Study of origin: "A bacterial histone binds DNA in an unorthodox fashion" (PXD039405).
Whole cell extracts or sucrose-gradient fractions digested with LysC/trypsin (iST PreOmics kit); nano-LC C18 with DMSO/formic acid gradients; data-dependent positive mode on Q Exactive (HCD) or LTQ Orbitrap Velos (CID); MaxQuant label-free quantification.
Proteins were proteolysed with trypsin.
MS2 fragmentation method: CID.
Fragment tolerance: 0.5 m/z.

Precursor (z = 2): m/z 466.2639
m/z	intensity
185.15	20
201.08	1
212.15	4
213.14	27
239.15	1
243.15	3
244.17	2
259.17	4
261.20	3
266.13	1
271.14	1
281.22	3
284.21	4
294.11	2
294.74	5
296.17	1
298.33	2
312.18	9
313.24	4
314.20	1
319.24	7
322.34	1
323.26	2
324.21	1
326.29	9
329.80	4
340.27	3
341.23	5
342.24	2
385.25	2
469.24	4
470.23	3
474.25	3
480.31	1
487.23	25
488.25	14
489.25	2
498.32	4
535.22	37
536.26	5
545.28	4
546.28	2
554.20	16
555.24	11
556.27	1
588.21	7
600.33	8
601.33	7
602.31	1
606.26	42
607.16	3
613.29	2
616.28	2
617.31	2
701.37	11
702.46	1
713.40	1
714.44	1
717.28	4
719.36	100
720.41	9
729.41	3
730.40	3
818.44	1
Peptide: LVIATDSGR [secure]
Calculated mass: 930.5134 Da | Backbone bonds with an ion: 5 of 8 | Protein match: Uncharacterized protein (B9G79_15840, A0A1Z3NBS9) | Protein positions: 84-92 | Organism: Bdellovibrio bacteriovorus | Observed mass: 930.513 Da
Annotation: a2 (185.15), b2 (213.14), y3 (319.24), b3 (326.29), b5 (498.32), y5 (535.22), y5 M+1 (536.26), y6-18 (588.21), y6 (606.26), y6 M+1 (607.16), y7-18 (701.37), y7-18 M+1 (702.46), y7 (719.36), y7 M+1 (720.41), a8 (729.41)